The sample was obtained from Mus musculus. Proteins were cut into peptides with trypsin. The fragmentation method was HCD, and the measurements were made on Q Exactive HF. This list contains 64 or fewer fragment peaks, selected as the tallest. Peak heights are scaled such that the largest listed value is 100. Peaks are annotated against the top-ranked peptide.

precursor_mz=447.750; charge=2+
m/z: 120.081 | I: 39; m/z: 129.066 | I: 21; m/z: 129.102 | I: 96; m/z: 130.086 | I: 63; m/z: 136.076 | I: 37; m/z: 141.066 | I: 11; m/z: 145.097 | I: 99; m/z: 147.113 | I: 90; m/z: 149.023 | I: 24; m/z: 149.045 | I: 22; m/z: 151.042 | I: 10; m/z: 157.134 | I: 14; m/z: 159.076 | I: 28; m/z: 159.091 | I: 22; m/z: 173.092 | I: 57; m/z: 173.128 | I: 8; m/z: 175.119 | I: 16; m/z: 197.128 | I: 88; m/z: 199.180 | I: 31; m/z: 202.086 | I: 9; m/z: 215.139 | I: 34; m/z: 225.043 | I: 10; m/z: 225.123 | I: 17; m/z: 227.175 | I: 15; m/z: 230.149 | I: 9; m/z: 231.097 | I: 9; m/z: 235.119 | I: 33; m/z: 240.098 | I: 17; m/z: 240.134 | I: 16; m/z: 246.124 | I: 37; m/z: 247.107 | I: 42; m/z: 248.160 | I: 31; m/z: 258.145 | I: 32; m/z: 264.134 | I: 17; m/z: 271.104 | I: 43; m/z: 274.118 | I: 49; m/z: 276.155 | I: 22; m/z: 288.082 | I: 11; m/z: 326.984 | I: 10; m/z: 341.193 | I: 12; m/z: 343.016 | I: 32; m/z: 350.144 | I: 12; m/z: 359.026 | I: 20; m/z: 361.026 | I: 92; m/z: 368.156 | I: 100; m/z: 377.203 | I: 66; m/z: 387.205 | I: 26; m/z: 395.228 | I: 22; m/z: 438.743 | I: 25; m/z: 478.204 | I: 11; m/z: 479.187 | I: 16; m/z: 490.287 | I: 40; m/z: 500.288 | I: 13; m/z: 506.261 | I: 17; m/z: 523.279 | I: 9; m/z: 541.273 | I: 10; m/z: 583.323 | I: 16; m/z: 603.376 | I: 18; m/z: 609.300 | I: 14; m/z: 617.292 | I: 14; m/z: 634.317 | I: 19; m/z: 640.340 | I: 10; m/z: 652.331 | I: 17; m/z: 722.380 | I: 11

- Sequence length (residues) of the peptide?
  Residue count: 7.

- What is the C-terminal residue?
  K (lysine).

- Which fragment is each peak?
  147.11 [y1]; 276.16 [y2]; 377.20 [y3]; 490.29 [y4]; 603.38 [y5]; 129.10 [y1-18]; 130.09 [y1-17]; 258.15 [y2-18]; 274.12 [b2-18]; 387.21 [b3-18]; 500.29 [b4-18]; 264.13 [a2]; 438.74 [p-18^2]; 136.08 [imm. Y]

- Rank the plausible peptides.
  QYIITEK (secure)